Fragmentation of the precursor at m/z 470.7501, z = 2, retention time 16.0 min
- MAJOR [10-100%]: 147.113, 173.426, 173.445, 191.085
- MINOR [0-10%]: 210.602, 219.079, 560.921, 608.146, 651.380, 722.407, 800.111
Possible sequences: {"M[Oxidation]AASAAFKK": 0.90}
Modifications: oxidation on M1 | Chemical formula: C41H69N11O12S | Theoretical neutral mass: 939.4848 Da | Bonds covered: 3 of 8 | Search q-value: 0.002 | Protein's organism: Clostridioides difficile | Neutral mass: 939.486 Da
Peak annotations: 147.113 = y1, 191.085 = a2, 219.079 = b2, 651.380 = y6, 722.407 = y7

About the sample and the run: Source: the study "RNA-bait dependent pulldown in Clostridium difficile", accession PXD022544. Sample: Clostridioides difficile 630. The sample: strain: 630; material: cell lysate; extract: RNA-bait pull-down eluate (streptavidin beads). The protein sample was treated with trypsin for digestion. The measurements used Orbitrap Fusion as the mass spectrometer and HCD for fragmentation.